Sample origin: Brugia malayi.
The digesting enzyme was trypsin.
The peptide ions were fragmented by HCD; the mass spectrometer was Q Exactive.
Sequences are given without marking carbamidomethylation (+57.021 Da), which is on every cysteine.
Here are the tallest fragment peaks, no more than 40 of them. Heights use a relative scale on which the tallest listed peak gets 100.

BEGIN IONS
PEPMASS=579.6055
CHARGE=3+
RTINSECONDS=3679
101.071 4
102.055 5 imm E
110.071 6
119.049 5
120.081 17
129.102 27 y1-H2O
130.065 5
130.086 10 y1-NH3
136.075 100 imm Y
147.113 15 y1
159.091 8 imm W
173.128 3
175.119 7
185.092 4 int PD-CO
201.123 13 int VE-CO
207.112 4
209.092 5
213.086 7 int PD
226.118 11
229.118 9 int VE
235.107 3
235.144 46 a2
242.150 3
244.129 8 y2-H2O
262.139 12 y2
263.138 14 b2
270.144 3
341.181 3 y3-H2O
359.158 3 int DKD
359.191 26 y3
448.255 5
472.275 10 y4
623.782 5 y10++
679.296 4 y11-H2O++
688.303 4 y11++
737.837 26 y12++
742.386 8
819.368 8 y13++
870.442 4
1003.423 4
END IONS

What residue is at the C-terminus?
Lysine (K)

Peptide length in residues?
A total of 14 residues.

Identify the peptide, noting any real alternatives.
#1 VYVEDKDDWDLPDK, probability 0.99